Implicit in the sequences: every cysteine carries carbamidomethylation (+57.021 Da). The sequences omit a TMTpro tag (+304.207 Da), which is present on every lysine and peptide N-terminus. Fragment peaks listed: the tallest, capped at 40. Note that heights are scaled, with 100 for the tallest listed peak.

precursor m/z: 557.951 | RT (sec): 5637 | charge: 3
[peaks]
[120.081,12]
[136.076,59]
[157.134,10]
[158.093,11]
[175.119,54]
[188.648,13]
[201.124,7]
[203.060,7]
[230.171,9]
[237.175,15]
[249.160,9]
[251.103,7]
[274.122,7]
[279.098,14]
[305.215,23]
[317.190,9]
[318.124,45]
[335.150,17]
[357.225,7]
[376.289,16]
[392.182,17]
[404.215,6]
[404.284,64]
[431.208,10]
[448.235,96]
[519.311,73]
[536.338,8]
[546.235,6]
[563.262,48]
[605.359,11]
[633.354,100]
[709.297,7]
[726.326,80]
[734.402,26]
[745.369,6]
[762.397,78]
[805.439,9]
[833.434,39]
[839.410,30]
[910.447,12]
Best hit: VDNEAIYDICR
Estimated confidence: 99%
Other possibilities: none found
PTMs: only the fixed ones
Chemical formula: C65[13C]7H115N17[15N]2O24S
Monoisotopic mass: 1670.8259 Da
Intensity explained: 90%
Bond coverage: 10 of 10
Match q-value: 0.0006
Precursor neutral mass: 1670.831 Da
Stretches of unproven order: none
Matched peaks: imm(Y) = 136.076, y1-NH3 = 158.093, y1 = 175.119, YD-CO internal = 251.103, IC internal = 274.122, YD internal = 279.098, tag ion = 305.215, y2-NH3 = 318.124, y2 = 335.150, a1 = 376.289, IYD internal = 392.182, b1 = 404.284, y3-NH3 = 431.208, y3 = 448.235, b2 = 519.311, y4-NH3 = 546.235, y4 = 563.262, a3 = 605.359, b3 = 633.354, y5-NH3 = 709.297, y5 = 726.326, a4 = 734.402, b4-NH3 = 745.369, b4 = 762.397, a5 = 805.439, b5 = 833.434, y6 = 839.410, y7 = 910.447

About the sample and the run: The sample material stems from Rattus norvegicus. Experimental condition: material: whole brain. Proteins were digested with trypsin. Setup: Orbitrap Fusion, HCD.